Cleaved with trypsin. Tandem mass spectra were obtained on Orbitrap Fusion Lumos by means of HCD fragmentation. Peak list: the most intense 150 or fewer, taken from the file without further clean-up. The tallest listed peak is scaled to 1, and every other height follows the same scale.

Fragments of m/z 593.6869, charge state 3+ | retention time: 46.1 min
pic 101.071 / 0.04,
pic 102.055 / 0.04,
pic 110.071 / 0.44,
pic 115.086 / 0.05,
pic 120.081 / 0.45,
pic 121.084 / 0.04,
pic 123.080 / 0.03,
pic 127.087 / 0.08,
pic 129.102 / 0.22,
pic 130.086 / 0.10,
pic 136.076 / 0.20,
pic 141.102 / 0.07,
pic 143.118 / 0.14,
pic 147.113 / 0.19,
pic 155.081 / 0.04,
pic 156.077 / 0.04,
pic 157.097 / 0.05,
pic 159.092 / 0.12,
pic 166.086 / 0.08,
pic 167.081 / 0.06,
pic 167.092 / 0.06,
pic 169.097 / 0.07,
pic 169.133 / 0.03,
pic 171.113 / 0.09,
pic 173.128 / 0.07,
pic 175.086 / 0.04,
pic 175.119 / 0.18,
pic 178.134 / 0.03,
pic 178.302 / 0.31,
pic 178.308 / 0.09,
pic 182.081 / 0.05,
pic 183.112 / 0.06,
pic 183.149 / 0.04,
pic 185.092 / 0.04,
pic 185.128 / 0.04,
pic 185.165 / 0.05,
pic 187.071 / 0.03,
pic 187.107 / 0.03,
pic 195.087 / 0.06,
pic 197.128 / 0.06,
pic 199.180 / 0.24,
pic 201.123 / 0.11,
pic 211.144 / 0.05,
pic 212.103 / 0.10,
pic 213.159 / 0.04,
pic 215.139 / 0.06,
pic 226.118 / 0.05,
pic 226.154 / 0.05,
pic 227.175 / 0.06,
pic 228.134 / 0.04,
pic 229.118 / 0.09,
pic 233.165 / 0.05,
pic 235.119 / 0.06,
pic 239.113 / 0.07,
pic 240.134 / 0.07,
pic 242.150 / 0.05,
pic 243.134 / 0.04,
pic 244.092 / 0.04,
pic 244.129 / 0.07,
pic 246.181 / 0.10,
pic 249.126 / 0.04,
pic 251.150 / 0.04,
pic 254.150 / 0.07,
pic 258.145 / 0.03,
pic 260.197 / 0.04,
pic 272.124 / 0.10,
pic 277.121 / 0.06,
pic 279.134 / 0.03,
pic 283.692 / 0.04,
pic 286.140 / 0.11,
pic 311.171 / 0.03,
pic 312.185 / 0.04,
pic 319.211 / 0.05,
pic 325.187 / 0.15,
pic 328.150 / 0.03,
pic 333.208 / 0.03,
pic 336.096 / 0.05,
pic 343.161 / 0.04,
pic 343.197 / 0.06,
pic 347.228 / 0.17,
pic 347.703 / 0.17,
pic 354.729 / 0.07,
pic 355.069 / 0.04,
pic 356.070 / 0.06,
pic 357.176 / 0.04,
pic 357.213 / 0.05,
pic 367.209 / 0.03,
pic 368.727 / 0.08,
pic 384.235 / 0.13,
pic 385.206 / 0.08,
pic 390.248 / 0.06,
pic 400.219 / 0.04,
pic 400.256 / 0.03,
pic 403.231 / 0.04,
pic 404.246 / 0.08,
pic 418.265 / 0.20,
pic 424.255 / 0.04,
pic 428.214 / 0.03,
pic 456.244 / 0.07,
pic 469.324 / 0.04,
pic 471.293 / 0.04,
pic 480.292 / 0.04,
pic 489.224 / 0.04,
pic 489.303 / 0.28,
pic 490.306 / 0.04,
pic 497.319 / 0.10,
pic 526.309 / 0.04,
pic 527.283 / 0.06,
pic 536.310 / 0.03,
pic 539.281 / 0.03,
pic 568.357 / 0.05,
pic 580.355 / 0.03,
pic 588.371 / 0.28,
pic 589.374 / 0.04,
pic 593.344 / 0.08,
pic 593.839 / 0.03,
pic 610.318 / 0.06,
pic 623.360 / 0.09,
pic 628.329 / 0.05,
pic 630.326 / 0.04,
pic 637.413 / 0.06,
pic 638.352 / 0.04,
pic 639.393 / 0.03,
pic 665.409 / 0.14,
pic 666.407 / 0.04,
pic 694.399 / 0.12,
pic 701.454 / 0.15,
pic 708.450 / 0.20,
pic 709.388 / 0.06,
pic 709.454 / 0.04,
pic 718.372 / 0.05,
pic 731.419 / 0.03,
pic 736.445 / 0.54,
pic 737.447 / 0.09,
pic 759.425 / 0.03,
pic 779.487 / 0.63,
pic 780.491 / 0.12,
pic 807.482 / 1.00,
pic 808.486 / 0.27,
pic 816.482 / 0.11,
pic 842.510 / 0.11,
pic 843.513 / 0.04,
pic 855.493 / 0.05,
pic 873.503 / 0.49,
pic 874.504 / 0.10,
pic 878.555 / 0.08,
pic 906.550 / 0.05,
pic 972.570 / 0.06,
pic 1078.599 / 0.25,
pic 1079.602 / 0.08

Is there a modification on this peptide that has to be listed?
No.

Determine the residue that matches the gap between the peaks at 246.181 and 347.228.
Gap of 101.047 observed, consistent with residue mass 101.048 for threonine (T).

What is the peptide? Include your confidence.
LNRLPAAAVGDIVAATVK (0.99)

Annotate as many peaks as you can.
- 807.482: b8
- 779.487: a8
- 736.445: b7
- 873.503: y9
- 588.371: y6
- 489.303: y5
- 808.486: b8 M+1
- 1078.599: b11
- 129.102: y1-H2O
- 708.450: a7
- 418.265: y4
- 147.113: y1
- 347.228: y3
- 701.454: y7
- 665.409: b6
- 384.235: b3
- 780.491: a8 M+1
- 816.482: y8
- 286.140: internal GDI
- 201.123: y4-NH3++
- 874.504: y9 M+1
- 272.124: internal VGD
- 130.086: y1-NH3
- 246.181: y2
- 497.319: b4
- 737.447: b7 M+1
- 878.555: a9
- 1079.602: b11 M+1
- 385.206: internal VGDI
- 368.727: b7++
- 404.246: b8++
- 240.134: internal PAA
- 244.129: internal AAT
- 343.197: internal VAAT
- 972.570: y10
- 637.413: a6
- 226.118: internal AAT-H2O
- 242.150: internal AAV
- 855.493: y9-H2O
- 906.550: b9
- 228.134: b2
- 709.454: a7 M+1
- 343.161: internal AVGD
- 666.407: b6 M+1
- 480.292: b4-NH3
- 589.374: y6 M+1
- 471.293: y5-H2O
- 490.306: y5 M+1
- 469.324: a4
- 367.209: b3-NH3
- 400.256: y4-H2O
- 311.171: internal PAAA
- 333.208: b6++

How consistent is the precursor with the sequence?
Against the calculated m/z of 593.6877, the error is -1.4 ppm.

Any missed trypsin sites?
Total missed: 1 (after R3).

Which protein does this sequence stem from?
Large ribosomal subunit protein uL14 (O3P69_015865, A0AAW0T914), residues 49 to 66 (shared; other genes: 1).